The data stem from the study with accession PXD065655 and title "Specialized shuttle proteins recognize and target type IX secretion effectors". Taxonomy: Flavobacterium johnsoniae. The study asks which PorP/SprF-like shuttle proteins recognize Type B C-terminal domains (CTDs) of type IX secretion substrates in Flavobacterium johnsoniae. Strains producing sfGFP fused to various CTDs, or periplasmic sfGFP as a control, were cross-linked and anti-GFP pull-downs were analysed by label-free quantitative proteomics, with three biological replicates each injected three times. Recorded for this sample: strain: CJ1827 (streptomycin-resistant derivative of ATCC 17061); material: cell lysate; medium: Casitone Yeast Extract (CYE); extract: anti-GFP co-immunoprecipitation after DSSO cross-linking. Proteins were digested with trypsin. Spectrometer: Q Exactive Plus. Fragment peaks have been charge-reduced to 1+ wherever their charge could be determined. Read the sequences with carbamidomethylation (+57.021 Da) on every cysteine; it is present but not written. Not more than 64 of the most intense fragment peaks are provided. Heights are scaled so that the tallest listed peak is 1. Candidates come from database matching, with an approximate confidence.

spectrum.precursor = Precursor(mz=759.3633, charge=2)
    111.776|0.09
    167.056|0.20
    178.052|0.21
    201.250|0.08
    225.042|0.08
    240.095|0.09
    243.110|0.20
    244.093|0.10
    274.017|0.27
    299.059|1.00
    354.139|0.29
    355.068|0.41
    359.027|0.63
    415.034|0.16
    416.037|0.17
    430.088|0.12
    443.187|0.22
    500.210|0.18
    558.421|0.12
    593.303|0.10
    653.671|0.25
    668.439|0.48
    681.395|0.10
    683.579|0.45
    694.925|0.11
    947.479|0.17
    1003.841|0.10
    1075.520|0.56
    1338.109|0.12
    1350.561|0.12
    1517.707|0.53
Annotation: y8 (947.479), b2 +[Formyl]-NT (244.093), b4 +QA (443.187), b5 +G (500.210), b3-H2O (354.139)
Rank 1: [Formyl]-NTQAGALQDSDKNK
ID confidence: 25%
Alternative assignments: NT[Formyl]QAGALQDSDKNK (10%)
Observed mass: 1516.712 Da